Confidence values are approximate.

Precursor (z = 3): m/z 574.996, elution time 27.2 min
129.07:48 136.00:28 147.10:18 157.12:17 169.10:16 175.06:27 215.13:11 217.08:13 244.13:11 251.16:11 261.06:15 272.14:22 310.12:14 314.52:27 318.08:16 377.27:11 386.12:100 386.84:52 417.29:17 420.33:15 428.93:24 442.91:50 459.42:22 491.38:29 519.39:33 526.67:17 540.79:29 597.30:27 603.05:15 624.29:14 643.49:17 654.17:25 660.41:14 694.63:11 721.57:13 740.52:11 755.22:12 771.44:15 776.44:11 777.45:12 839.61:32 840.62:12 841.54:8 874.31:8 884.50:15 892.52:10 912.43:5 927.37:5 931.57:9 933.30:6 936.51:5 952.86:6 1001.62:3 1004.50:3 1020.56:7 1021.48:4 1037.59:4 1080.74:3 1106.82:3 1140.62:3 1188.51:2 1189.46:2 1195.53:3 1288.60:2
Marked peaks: 129.07 is b2, 147.10 is y1, 244.13 is y2-NH3, 261.06 is y2, 318.08 is y3, 386.12 is b7^2, 417.29 is y4, 420.33 is y8^2, 442.91 is b8^2, 491.38 is b9^2 or a5, 519.39 is b5, 540.79 is b10^2, 597.30 is b11^2, 603.05 is y11^2, 643.49 is y6, 654.17 is b12^2, 694.63 is b13-H2O^2, 771.44 is b7, 839.61 is y8, 840.62 is y8 isotope, 884.50 is b8, 952.86 is y9, 1080.74 is b10, 1288.60 is b12-H2O
Peptide: AGRPHHDLPVILVGNK (0.99)
Calculated monoisotopic mass: 1721.9689 Da; Share of listed intensity explained: 54%; Backbone bonds with an ion: 10 of 15; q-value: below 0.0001; Observed mass: 1721.966 Da; Stretches of unproven order: A1-G2, R3-H5, H6-D7, P9-V10

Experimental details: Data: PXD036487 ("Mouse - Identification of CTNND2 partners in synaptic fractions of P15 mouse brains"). The biological material was derived from Mus musculus. Conditions of this sample: strain: Swiss; material: brain synaptic membrane fraction; time: postnatal day 15. The peptides result from digestion with trypsin. Mass spectrometer Orbitrap Fusion, fragmentation HCD. Fragments were measured at unit resolution, so match them within 0.5 m/z.